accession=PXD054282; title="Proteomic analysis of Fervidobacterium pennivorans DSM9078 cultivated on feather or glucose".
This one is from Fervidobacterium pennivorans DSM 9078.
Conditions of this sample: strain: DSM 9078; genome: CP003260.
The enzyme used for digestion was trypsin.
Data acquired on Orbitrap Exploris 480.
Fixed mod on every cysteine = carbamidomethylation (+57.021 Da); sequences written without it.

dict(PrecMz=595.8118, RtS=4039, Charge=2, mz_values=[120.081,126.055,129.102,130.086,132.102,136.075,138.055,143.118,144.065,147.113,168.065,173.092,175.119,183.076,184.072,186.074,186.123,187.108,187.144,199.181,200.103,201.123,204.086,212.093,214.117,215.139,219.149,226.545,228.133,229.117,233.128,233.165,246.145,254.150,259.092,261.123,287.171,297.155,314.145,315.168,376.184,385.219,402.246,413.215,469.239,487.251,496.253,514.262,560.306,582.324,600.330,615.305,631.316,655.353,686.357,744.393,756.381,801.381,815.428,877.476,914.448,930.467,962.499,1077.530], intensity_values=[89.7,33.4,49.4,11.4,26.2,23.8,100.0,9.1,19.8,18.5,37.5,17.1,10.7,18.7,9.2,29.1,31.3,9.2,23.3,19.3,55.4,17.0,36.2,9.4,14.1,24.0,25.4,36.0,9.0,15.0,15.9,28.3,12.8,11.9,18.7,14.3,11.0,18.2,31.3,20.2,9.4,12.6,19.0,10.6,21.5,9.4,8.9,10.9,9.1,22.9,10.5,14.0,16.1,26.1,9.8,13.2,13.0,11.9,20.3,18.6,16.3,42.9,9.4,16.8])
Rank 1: IFDALNDIRN [high, 90%]
Mods: none; Chemical formula: C52H83N15O17; Monoisotopic mass: 1189.6091 Da; Mass error: -0.1 ppm; Bond coverage: 6 of 9; Source protein: Pyruvate/oxaloacetate carboxyltransferase (Ferpe_2028, H9UEY2); Location: 116-125; Observed mass: 1189.609 Da; Peptide ends: one end was not made by the enzyme; Stretches of unproven order: N6-D7, I8-N10
Assigned peaks: [(120.08, "immonium F"), (233.17, "a2"), (376.18, "b3"), (385.22, "y3-NH3"), (402.25, "y3"), (560.31, "b5"), (631.32, "y5"), (744.39, "y6"), (815.43, "y7"), (930.47, "y8"), (1077.53, "y9")]